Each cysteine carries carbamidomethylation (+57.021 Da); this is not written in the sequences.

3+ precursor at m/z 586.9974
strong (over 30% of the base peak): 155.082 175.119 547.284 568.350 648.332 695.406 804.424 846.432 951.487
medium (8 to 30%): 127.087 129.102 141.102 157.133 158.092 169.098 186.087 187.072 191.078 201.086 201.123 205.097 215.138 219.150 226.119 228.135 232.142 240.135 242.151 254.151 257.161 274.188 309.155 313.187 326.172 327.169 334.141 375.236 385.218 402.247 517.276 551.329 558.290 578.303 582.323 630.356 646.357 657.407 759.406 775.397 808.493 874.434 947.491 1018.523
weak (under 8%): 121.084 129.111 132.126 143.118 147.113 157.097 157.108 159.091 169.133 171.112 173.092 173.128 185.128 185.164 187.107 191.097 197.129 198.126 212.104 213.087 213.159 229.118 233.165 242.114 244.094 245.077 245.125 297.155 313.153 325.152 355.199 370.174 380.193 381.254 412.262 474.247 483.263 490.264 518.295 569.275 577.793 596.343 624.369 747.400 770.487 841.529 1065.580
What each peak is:
175.119 y(1)
648.332 y(6)
804.424 y(8)
547.284 y(5)
568.350 a(7)
951.487 y(9)
695.406 b(8)
375.236 y(3)
157.133 a(2)
582.323 y(11)^2
226.119 int(AGP)
158.092 y(1)-17
630.356 y(12)-17^2
808.493 b(9)
242.151 b(3)
747.400 y(7)
483.263 b(6)
185.128 b(2)
596.343 b(7)
245.125 y(2)-17
242.114 int(GPS)
313.153 int(AGPS)
490.264 y(4)
355.199 int(PSGL)
157.108 y(1)-18
Top hit: IAGPSGLVIFGVTGDLSR, 0.99
Modifications: none
Precursor mass error: +1.6 ppm
Share of listed intensity explained: 43%
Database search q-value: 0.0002
From protein: Glucose-6-phosphate 1-dehydrogenase (zwf, A0ABY3ZA83)
Protein positions: 18-35
Precursor neutral mass: 1757.970 Da
Residues whose order the peaks leave open: I1-A2, P4-G6, L16-S17

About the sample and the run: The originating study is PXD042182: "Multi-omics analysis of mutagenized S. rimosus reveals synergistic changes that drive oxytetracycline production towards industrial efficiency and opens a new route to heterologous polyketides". The biological source of the sample is Streptomyces rimosus subsp. rimosus. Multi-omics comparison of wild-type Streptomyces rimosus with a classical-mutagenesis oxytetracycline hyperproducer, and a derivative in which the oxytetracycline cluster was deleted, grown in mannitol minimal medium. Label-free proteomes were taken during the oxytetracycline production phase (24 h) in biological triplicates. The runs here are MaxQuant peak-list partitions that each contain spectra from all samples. Sample details: material: cells. Protease used: trypsin. What were the spectra measured on? Q Exactive HF. Processing: isotope clusters collapsed and converted to charge 1; other peaks left as measured.